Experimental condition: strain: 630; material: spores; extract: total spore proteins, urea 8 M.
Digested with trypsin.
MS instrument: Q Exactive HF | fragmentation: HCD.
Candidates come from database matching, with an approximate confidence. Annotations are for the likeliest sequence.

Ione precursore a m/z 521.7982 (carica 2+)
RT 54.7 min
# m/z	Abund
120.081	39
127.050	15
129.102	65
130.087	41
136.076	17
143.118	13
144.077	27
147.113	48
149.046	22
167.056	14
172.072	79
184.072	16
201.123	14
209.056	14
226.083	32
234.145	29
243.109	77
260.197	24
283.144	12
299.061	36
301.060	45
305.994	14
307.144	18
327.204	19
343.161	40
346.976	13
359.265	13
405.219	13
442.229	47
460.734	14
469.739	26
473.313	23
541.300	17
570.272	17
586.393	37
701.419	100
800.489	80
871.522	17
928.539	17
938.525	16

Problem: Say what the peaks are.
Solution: y1 147.113, y2 260.197, y3 359.265, y4 473.313, y5 586.393, y6 701.419, y7 800.489, y8 871.522, y9 928.539, b2 172.072, b3 243.109, y1-H2O 129.102, y1-NH3 130.087, b3-NH3 226.083, a2 144.077, int. INV 327.204, int. DIN 343.161, int. VDIN 442.229

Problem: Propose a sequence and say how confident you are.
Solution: NGAVDINVLK
P(correct): 99%
Other possibilities: none